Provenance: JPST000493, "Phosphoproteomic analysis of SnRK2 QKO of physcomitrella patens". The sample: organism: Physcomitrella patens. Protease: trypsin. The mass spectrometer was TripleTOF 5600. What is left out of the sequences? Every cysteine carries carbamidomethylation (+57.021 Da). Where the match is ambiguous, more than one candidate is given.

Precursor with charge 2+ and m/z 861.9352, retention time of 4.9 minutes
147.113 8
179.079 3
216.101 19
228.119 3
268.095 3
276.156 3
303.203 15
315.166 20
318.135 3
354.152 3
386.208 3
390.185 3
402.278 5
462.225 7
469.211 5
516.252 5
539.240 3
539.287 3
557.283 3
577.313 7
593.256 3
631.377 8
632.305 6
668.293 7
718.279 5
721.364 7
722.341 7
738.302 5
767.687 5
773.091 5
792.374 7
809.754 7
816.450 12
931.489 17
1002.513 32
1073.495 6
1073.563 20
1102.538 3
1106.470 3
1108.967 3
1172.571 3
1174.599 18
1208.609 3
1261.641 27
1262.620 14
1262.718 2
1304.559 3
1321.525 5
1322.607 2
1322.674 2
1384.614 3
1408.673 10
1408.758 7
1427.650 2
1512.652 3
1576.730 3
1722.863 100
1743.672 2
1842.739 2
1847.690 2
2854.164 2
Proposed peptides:
1) SQVFSTAADGQTQVGVK (0.99)
Calculated monoisotopic mass: 1721.8584 Da
Precursor error: -1.5 ppm
Explained intensity: 64%
Backbone bonds with an ion: 12 of 16
Measured neutral mass: 1721.856 Da
Stretches of unproven order: S1-Q2, G10-Q11, T12-Q13, G15-V16
Peaks accounted for:
147.113 8 y1
179.079 3 ?
216.101 19 b2
228.119 3 ?
268.095 3 ?
276.156 3 ?
303.203 15 y3
315.166 20 b3
318.135 3 ?
354.152 3 ?
386.208 3 ?
390.185 3 ?
402.278 5 y4
462.225 7 ?
469.211 5 ?
516.252 5 ?
539.240 3 ?
539.287 3 ?
557.283 3 ?
577.313 7 ?
593.256 3 ?
631.377 8 y6
632.305 6 b6-18
668.293 7 ?
718.279 5 ?
721.364 7 b7
722.341 7 ?
738.302 5 ?
767.687 5 ?
773.091 5 ?
792.374 7 b8
809.754 7 ?
816.450 12 y8
931.489 17 y9
1002.513 32 y10
1073.495 6 ?
1073.563 20 y11
1102.538 3 ?
1106.470 3 ?
1108.967 3 ?
1172.571 3 ?
1174.599 18 y12
1208.609 3 ?
1261.641 27 y13
1262.620 14 ?
1262.718 2 ?
1304.559 3 b13-17
1321.525 5 ?
1322.607 2 ?
1322.674 2 ?
1384.614 3 ?
1408.673 10 ?
1408.758 7 ?
1427.650 2 ?
1512.652 3 ?
1576.730 3 b16
1722.863 100 parent
1743.672 2 ?
1842.739 2 ?
1847.690 2 ?
2854.164 2 ?